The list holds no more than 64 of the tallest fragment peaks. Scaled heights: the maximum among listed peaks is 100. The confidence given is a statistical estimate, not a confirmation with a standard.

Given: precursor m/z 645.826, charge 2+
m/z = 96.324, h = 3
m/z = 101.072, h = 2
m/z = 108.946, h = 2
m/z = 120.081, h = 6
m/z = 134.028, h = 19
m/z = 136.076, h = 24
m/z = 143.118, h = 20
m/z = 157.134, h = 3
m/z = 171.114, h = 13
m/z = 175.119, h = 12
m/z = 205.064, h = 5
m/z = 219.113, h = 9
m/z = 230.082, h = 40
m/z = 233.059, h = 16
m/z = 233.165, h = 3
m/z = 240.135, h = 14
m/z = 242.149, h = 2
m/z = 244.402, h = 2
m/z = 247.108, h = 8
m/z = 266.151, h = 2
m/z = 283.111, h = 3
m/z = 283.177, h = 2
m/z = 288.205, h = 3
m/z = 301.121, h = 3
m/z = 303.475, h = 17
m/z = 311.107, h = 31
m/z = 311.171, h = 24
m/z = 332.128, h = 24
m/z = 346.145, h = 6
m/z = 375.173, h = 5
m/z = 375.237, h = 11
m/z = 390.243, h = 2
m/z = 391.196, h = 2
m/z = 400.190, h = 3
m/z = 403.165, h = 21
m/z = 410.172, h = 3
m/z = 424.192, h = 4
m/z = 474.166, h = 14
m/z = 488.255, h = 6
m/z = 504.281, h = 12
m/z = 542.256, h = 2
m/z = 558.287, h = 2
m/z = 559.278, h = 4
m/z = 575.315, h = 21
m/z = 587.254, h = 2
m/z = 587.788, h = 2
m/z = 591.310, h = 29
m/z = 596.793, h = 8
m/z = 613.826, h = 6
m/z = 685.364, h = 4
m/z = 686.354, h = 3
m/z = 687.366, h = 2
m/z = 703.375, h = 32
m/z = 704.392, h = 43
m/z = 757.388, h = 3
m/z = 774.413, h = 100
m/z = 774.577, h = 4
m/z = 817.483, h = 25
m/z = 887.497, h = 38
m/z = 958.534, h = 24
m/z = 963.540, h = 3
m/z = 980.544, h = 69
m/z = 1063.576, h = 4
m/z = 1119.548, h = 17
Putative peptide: YM[+15.9949]YLISLSER
Certainty: secure
Also possible: none close
Molecular formula: C58H91N13O18S | Calculated monoisotopic mass: 1289.6326 Da | Intensity explained: 35% | Cleavages seen: 7 of 9 | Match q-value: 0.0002 | Measured neutral mass: 1289.637 Da | Stretches of unproven order: Y1-M2, S8-E9
Matched peaks:
m/z = 96.324, h = 3, assignment = none
m/z = 101.072, h = 2, assignment = none
m/z = 108.946, h = 2, assignment = none
m/z = 120.081, h = 6, assignment = none
m/z = 134.028, h = 19, assignment = none
m/z = 136.076, h = 24, assignment = imm(Y)
m/z = 143.118, h = 20, assignment = none
m/z = 157.134, h = 3, assignment = none
m/z = 171.114, h = 13, assignment = none
m/z = 175.119, h = 12, assignment = y1+
m/z = 205.064, h = 5, assignment = none
m/z = 219.113, h = 9, assignment = none
m/z = 230.082, h = 40, assignment = none
m/z = 233.059, h = 16, assignment = none
m/z = 233.165, h = 3, assignment = none
m/z = 240.135, h = 14, assignment = none
m/z = 242.149, h = 2, assignment = none
m/z = 244.402, h = 2, assignment = none
m/z = 247.108, h = 8, assignment = b2-CH4SO+
m/z = 266.151, h = 2, assignment = none
m/z = 283.111, h = 3, assignment = a2+
m/z = 283.177, h = 2, assignment = none
m/z = 288.205, h = 3, assignment = none
m/z = 301.121, h = 3, assignment = none
m/z = 303.475, h = 17, assignment = none
m/z = 311.107, h = 31, assignment = b2+
m/z = 311.171, h = 24, assignment = none
m/z = 332.128, h = 24, assignment = none
m/z = 346.145, h = 6, assignment = none
m/z = 375.173, h = 5, assignment = none
m/z = 375.237, h = 11, assignment = none
m/z = 390.243, h = 2, assignment = int(YLI)
m/z = 391.196, h = 2, assignment = y3+
m/z = 400.190, h = 3, assignment = none
m/z = 403.165, h = 21, assignment = none
m/z = 410.172, h = 3, assignment = b3-CH4SO+
m/z = 424.192, h = 4, assignment = int(M[+15.9949]YL)
m/z = 474.166, h = 14, assignment = b3+
m/z = 488.255, h = 6, assignment = none
m/z = 504.281, h = 12, assignment = y4+
m/z = 542.256, h = 2, assignment = none
m/z = 558.287, h = 2, assignment = none
m/z = 559.278, h = 4, assignment = none
m/z = 575.315, h = 21, assignment = none
m/z = 587.254, h = 2, assignment = b4+
m/z = 587.788, h = 2, assignment = none
m/z = 591.310, h = 29, assignment = y5+
m/z = 596.793, h = 8, assignment = none
m/z = 613.826, h = 6, assignment = prec-CH4SO++
m/z = 685.364, h = 4, assignment = none
m/z = 686.354, h = 3, assignment = none
m/z = 687.366, h = 2, assignment = y6-NH3+
m/z = 703.375, h = 32, assignment = none
m/z = 704.392, h = 43, assignment = y6+
m/z = 757.388, h = 3, assignment = none
m/z = 774.413, h = 100, assignment = none
m/z = 774.577, h = 4, assignment = none
m/z = 817.483, h = 25, assignment = y7+
m/z = 887.497, h = 38, assignment = none
m/z = 958.534, h = 24, assignment = none
m/z = 963.540, h = 3, assignment = none
m/z = 980.544, h = 69, assignment = y8+
m/z = 1063.576, h = 4, assignment = y9-CH4SO+
m/z = 1119.548, h = 17, assignment = none

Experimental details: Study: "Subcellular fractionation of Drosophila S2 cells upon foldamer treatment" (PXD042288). Sample origin: Drosophila melanogaster. The sample: material: cultured cells; medium: Schneider's Drosophila medium; time: 48 h. The proteins were cleaved with trypsin. The instrument in this experiment was Q Exactive HF; ions were fragmented by HCD.